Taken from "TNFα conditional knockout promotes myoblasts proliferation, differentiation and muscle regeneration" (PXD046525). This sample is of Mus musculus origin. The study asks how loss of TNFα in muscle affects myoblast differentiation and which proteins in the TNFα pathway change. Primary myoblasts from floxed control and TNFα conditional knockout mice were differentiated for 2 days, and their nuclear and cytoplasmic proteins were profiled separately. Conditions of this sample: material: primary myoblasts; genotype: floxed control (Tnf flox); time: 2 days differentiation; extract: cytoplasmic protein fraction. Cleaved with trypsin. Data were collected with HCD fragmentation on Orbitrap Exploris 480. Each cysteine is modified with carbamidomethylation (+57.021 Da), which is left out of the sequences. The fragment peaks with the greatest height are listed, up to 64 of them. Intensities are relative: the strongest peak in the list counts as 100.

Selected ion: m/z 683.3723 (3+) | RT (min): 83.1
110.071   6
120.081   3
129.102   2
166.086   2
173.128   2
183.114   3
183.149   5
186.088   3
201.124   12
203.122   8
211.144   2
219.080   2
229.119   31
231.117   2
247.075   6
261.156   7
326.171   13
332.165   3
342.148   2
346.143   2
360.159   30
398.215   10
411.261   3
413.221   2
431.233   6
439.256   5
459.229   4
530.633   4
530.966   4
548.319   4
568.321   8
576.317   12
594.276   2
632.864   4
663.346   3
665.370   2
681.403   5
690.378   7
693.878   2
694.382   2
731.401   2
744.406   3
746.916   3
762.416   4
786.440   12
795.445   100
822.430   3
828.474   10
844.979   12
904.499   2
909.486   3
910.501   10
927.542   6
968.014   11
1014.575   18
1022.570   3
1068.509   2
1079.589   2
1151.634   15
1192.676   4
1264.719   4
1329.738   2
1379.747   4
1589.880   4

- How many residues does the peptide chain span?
  19 amino acid residues.

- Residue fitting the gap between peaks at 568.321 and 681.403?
  Observed difference: 113.082. Matching residue: leucine or isoleucine (L/I). Residue mass: 113.084.

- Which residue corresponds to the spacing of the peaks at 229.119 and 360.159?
  Measured gap 131.040 versus residue mass 131.040: a match to methionine (M).

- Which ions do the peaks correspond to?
    795.445 y15^2+
  229.119 b2
  360.159 b3
  1014.575 y10
  1151.634 y11
  326.171 internal PID
  201.124 a2
  576.317 y11^2+
  786.440 y15-18^2+
  844.979 y16^2+
  968.014 y18^2+
  398.215 y4
  910.501 y17^2+
  828.474 y8
  203.122 internal MV-28
  568.321 y6
  690.378 y13^2+
  261.156 y3
  110.071 imm. H
  247.075 internal DM
  431.233 a4
  927.542 y9
  439.256 internal PIDL
  183.149 internal PI-28
  681.403 y7
  632.864 y12^2+
  1264.719 y12
  1589.880 y15
  1379.747 y13
  459.229 b4
  663.346 internal PIDLHS
  120.081 imm. F
  746.916 y14^2+
  332.165 a3
  231.117 internal MV
  346.143 internal DMV
  219.080 internal DM-28
  211.144 internal PI
  342.148 b3-18
  129.102 y1-18

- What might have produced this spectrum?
  IDMVPIDLHSVFLGIHGGK [almost certain]